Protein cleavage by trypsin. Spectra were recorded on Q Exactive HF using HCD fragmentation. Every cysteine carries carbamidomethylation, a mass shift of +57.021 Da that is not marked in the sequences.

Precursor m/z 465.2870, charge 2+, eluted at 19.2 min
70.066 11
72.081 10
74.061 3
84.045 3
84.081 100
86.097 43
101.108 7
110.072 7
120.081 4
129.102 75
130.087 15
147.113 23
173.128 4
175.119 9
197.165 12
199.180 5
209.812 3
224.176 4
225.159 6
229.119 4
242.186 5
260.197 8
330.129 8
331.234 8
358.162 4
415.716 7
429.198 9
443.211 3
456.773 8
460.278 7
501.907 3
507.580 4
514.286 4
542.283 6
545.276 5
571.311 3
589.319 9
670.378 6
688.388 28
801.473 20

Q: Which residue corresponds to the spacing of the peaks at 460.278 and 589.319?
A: The two peaks differ by 129.041; this matches glutamate (E), residue mass 129.043.

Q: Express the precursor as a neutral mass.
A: Using (m/z − 1.00728) × 2, the mass is 928.559 Da.

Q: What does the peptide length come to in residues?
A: 8 residues in total.

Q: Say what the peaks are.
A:
imm(V): 72.081
imm(E-H2O): 84.045
imm(K-NH3): 84.081
imm(L/I): 86.097
a1: 101.108
y1-H2O: 129.102
y1-NH3: 130.087
y1: 147.113
b2-H2O: 224.176
b2-NH3: 225.159
int(VE): 229.119
b2: 242.186
y2: 260.197
int(EEA): 330.129
y3: 331.234
int(VEE): 358.162
int(VEEA): 429.198
int(EEAL): 443.211
parent-NH3 2+: 456.773
y4: 460.278
y5-H2O: 571.311
y5: 589.319
b6: 670.378
y6: 688.388
y7: 801.473

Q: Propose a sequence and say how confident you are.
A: KLVEEALK
Probability correct: 0.99

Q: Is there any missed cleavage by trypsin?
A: 1 missed: after K1.

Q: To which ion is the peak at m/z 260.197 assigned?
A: m/z 260.197 represents y2, namely the last 2 residues (LK), charge 1+.

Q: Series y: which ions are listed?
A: y1, y2, y3, y4, y5, y6 and y7.

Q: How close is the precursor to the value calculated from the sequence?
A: From the calculated m/z, 465.2869, an error of +0.1 ppm follows.